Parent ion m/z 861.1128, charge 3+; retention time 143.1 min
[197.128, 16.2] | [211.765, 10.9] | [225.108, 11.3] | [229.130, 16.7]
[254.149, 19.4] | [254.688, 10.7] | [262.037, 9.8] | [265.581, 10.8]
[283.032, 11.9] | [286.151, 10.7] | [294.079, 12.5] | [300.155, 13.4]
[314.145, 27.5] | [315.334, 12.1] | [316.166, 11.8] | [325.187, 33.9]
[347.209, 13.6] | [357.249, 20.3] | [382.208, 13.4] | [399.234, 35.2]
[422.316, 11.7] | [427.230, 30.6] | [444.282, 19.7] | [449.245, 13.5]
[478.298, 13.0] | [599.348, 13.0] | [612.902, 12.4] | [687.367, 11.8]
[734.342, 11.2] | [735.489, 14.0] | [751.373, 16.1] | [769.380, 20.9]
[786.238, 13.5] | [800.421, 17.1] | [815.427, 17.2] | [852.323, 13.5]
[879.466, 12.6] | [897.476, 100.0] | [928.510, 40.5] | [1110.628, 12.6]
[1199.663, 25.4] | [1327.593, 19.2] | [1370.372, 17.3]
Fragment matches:
mz,ion
286.151,a5+
314.145,b5+
316.166,int. PAF
357.249,y3+
399.234,a6+
427.230,b6+
444.282,y4+
687.367,y7+
815.427,y8+
928.510,y9+
1199.663,y12+
Possible identities: {"AGGAGIPAFFTATGYGTLIQEGGSPIK": "90%"}
Modified residues: none
Calculated mass: 2580.3224 Da
Precursor error: -2.3 ppm
Bonds covered: 8 of 26
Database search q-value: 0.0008
From protein: Succinyl-CoA:3-ketoacid-coenzyme A transferase (OXCT2, A0A671V3I3)
Location: 156-182
Organism: Sparus aurata
Neutral mass: 2580.317 Da
Order taken from the database: A1-G5, P7-Y15, G16-L18, E21-G23, P25-K27

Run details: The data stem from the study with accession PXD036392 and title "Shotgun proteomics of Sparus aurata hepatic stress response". In terms of species, the sample is from Sparus aurata. The sample: material: liver; trial: hypoxia; time: 48 h. Enzyme: trypsin. Which instrument? Q Exactive.